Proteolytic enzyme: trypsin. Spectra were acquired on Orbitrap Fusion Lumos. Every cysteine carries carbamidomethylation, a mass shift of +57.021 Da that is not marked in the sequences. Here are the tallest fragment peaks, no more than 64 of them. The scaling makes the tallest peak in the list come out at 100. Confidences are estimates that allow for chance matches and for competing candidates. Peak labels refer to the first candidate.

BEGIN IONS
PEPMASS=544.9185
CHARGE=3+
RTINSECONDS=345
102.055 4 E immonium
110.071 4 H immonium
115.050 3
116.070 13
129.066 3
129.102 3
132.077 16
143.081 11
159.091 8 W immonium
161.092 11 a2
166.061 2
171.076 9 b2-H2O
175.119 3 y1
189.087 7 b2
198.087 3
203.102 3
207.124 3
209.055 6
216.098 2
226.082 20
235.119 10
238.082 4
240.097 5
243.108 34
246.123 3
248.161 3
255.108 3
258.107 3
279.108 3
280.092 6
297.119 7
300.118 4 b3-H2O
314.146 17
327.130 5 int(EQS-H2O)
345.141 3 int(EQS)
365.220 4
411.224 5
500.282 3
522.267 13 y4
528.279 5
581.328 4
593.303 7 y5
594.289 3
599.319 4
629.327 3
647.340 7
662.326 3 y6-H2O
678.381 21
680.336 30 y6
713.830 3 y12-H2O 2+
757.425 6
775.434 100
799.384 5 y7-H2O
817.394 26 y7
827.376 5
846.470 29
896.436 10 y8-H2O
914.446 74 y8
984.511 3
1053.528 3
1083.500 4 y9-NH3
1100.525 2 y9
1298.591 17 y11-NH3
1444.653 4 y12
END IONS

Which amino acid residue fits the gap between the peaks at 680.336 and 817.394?
It works out to 137.058, which fits histidine (H) (residue mass 137.059).

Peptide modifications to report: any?
No modification to report.

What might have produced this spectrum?
1. STEQSWPHSAPYSR	0.99

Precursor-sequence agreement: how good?
Computed m/z 544.9182, giving +0.5 ppm error.